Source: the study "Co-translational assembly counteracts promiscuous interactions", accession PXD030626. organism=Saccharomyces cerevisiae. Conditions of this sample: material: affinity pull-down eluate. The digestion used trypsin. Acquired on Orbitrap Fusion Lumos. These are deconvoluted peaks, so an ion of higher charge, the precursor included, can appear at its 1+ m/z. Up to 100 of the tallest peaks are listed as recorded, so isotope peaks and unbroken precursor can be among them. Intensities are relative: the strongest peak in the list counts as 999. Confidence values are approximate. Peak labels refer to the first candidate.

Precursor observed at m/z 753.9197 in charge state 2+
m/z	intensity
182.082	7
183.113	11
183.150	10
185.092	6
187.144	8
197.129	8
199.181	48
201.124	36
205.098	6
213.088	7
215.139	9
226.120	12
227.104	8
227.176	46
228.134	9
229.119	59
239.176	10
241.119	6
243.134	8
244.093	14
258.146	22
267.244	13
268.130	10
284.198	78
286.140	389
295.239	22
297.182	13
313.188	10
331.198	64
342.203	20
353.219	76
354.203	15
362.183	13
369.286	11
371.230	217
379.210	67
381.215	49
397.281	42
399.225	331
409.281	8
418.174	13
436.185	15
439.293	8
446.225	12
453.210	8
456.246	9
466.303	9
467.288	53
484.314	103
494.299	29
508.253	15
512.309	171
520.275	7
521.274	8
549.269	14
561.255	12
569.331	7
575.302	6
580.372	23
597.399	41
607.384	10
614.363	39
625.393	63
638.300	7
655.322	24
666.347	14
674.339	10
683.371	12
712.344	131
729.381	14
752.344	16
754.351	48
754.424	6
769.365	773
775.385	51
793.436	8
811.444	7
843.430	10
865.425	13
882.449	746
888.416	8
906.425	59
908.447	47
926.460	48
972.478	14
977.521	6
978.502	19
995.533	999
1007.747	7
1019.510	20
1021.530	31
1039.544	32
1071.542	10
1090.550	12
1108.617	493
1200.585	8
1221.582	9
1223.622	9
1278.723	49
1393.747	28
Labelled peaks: 199.181 (internal-LI-CO), 201.124 (a2), 205.098 (internal-GF), 227.176 (internal-LI), 228.134 (internal-LGG), 229.119 (b2), 258.146 (a3), 268.130 (b3-H2O), 284.198 (internal-GLI), 286.140 (b3), 362.183 (y3-NH3), 371.230 (a4), 379.210 (y3), 381.215 (b4-H2O), 397.281 (internal-GLII), 399.225 (b4), 484.314 (a5), 494.299 (b5-H2O), 508.253 (y4), 512.309 (b5), 597.399 (a6), 607.384 (b6-H2O), 625.393 (b6), 638.300 (y5-NH3), 655.322 (y5), 712.344 (y6), 769.365 (y7), 865.425 (y8-NH3), 882.449 (y8), 977.521 (y9-H2O), 978.502 (y9-NH3), 995.533 (y9), 1108.617 (y10), 1278.723 (y12), 1393.747 (y13)
Candidate peptides:
1. LDGLIILGGFEGFR (99%)
PTMs: none | Theoretical neutral mass: 1505.8242 Da | Precursor mass error: +0.4 ppm | Matched intensity: 82% | Backbone bonds with an ion: 11 of 13 | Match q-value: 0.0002 | Source protein: ATP-dependent 6-phosphofructokinase subunit alpha (PFK1, P16861) | Residues: 684-697 | Species: Saccharomyces cerevisiae | Measured neutral mass: 1505.825 Da | Order not shown by the fragments: G12-R14